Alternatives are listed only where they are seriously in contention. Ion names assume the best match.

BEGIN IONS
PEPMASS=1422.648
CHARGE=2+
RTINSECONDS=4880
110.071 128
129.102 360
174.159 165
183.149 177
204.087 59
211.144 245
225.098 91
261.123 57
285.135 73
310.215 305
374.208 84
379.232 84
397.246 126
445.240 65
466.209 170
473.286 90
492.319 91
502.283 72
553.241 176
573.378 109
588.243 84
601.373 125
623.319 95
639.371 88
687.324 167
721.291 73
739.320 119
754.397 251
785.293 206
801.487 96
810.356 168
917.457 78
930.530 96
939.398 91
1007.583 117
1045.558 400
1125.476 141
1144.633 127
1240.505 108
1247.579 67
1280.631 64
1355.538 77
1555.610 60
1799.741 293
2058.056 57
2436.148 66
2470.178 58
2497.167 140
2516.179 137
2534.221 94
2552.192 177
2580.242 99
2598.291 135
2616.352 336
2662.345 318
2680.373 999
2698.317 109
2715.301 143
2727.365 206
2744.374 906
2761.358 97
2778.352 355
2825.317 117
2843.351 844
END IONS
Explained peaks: 466.209 -> y3; 553.241 -> y4; 739.320 -> y5; 810.356 -> y6; 939.398 -> y7; 1125.476 -> y8; 1240.505 -> y9; 1355.538 -> y10; 1555.610 -> y12; 1799.741 -> y14; 601.373 -> b5; 801.487 -> b7; 930.530 -> b8; 1045.558 -> b9; 573.378 -> a5; 310.215 -> internal-PIV; 374.208 -> internal-YPI; 397.246 -> internal-PIVS; 639.371 -> internal-PIVSIE; 110.071 -> imm H
Putative peptide: KYPIVSIEDPFAEDDWEAWSHFY (prob. 0.99)
Chemical formula: C136H178N28O40; Calculated mass: 2843.2755 Da; Matched intensity: 26%; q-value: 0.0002; Measured neutral mass: 2843.281 Da; Termini: one end was not made by the enzyme; Order not shown by the fragments: K1-V5, S6-I7, P10-F11, A12-E13, H21-Y23

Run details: Proteolytic enzyme: trypsin.